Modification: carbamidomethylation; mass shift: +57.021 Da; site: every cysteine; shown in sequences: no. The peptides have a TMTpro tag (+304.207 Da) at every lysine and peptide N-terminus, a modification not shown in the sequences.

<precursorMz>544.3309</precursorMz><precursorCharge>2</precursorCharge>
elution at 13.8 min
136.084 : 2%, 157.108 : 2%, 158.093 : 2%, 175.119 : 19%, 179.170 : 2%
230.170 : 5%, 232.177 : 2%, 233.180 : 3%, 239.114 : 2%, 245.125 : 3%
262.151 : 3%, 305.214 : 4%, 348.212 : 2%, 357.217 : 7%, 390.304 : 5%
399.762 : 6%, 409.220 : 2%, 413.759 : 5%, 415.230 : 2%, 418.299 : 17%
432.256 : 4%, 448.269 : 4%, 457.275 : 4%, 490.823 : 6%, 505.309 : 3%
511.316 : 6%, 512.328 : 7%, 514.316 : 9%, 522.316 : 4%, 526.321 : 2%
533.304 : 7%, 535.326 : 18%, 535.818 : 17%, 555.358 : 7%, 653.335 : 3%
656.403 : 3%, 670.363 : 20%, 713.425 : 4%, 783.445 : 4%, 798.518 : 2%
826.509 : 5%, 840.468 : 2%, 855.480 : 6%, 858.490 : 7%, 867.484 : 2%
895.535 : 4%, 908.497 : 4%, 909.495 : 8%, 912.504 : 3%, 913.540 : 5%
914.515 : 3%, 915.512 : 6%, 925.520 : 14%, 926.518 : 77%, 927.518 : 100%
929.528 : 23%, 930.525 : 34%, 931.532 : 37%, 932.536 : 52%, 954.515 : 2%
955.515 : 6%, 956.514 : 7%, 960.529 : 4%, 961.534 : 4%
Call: IHTGLSR (99%)
Modified residues: only the fixed ones
Elemental formula: C41[13C]7H83N13[15N]2O13
Monoisotopic mass: 1086.6470 Da
Error: +0.2 ppm
Share of listed intensity explained: 28%
Cleavages seen: 6 of 6
From protein: 2-oxoglutarate dehydrogenase-like, mitochondrial (Ogdhl, E9Q7L0)
Position in protein: 637-643
Marked peaks: y6 (670.36), y1 (175.12), prec-H2O^2+ (535.33), b1 (418.30), prec-NH3^2+ (535.82), b4^2+ (357.22), b2 (555.36), y5 (533.30), a1 (390.30), b5^2+ (413.76), b5 (826.51), b6 (913.54), b6-H2O (895.54), b4 (713.43), y4 (432.26), b6^2+ (457.28), whole tag (305.21), b6-H2O^2+ (448.27), b3 (656.40), y6-NH3 (653.34), y2-NH3 (245.13), y2 (262.15), y1-NH3 (158.09), b4-H2O^2+ (348.21), y4-NH3 (415.23), internal HTGL (409.22), a5 (798.52), y1-H2O (157.11)

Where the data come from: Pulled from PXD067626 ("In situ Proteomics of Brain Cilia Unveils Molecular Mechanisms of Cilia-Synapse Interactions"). Biological source: Mus musculus. Conditions of this sample: extract: streptavidin-enriched biotinylated proteins; fraction: fraction 8. Cleavage enzyme: trypsin. The technique used to fragment the peptides was HCD.